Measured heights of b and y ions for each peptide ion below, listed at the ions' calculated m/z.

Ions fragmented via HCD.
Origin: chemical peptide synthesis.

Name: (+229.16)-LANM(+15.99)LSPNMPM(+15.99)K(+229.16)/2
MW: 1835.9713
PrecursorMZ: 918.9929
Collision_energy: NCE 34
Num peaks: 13
343.254 100 b1
376.276 75 y1
414.291 72 b2
528.334 73 b3
620.364 77 y3
675.370 30 b4
751.404 11 y4
788.454 30 b5
875.486 48 b6
962.500 39 y6
1086.582 13 b8
1162.616 6 y8
1217.622 13 b9

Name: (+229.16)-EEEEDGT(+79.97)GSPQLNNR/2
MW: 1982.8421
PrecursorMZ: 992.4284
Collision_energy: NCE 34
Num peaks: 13
175.119 16 y1
289.162 7 y2
359.213 26 b1
403.205 9 y3
488.255 25 b2
516.289 6 y4
617.298 24 b3
741.400 54 y6
746.341 18 b4
828.432 17 y7
861.368 100 b5
885.454 73 y8
918.389 8 b6

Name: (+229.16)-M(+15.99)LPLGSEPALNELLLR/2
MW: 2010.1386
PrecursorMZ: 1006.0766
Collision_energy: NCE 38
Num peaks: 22
175.119 59 y1
288.203 14 y2
377.206 100 b1
401.287 8 y3
490.290 27 b2
514.371 27 y4
643.414 5 y5
700.427 3 b4
757.457 6 y6
761.435 3 y14^2+
844.480 2 b6
870.541 3 y7
941.578 2 y8
973.523 9 b7
1038.631 41 y9
1141.612 2 b9
1167.673 6 y10
1254.697 6 b10
1311.727 14 y12
1424.811 5 y13
1521.864 32 y14
1634.948 3 y15

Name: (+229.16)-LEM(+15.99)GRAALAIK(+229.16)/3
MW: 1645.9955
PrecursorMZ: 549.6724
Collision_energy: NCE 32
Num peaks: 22
245.184 3 y2^2+
337.244 2 y4^2+
343.254 27 b1
372.763 2 y5^2+
376.276 74 y1
408.281 4 y6^2+
416.731 37 b5^2+
452.250 8 b6^2+
472.297 41 b2
486.332 4 y7^2+
487.768 9 b7^2+
489.360 75 y2
514.843 30 y8^2+
560.397 100 y3
579.829 18 b9^2+
588.360 22 y9^2+
619.332 9 b3
636.371 18 b10^2+
652.882 18 y10^2+
673.481 38 y4
815.555 37 y6
1271.734 5 b10

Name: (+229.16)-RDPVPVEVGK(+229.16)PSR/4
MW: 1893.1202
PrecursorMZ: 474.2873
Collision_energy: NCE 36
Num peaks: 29
175.119 9 y1
193.639 8 b1^2+
251.153 98 b2^2+
299.679 7 b3^2+
349.213 15 b4^2+
359.204 6 y3
386.271 2 b1
387.245 5 y5^2+
397.740 9 b5^2+
399.910 5 y9^3+
436.779 17 y6^2+
447.274 6 b6^2+
501.298 28 b2
511.795 12 b7^2+
512.648 12 b10^3+
550.835 16 y8^2+
561.329 1 b8^2+
574.010 5 b12^3+
589.840 2 b9^2+
598.351 2 b3
599.361 100 y9^2+
648.896 4 y10^2+
697.419 29 b4
773.483 4 y5
872.552 3 y6
1001.594 4 y7
1022.583 2 b7
1100.662 2 y8
1197.715 10 y9

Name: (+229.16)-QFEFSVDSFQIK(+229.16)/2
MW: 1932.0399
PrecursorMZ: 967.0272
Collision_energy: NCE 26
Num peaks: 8
358.229 2 b1
376.276 2 y1
634.340 2 b3
851.519 3 y5
966.546 17 y6
967.509 100 b6
1082.536 3 b7
1575.826 1 y11

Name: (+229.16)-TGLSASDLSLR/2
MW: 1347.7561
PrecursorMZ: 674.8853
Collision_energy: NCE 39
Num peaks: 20
175.119 58 y1
288.203 8 y2
331.218 19 b1
375.235 8 y3
388.239 15 b2
488.319 100 y4
501.323 19 b3
588.355 15 b4
603.346 2 y5
659.393 11 b5
690.378 4 y6
746.425 6 b6
761.415 6 y7
848.447 11 y8
861.452 64 b7
961.531 4 y9
974.536 8 b8
1018.553 13 y10
1061.568 11 b9
1174.652 6 b10

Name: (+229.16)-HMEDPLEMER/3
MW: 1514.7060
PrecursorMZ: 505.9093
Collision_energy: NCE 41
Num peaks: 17
175.119 43 y1
184.118 6 b1^2+
249.638 4 b2^2+
304.162 6 y2
314.160 11 b3^2+
367.229 100 b1
371.673 29 b4^2+
387.694 2 y6^2+
420.200 1 b5^2+
435.202 24 y3
498.270 20 b2
564.245 41 y4
627.312 11 b3
677.329 28 y5
742.339 43 b4
774.381 32 y6
889.408 2 y7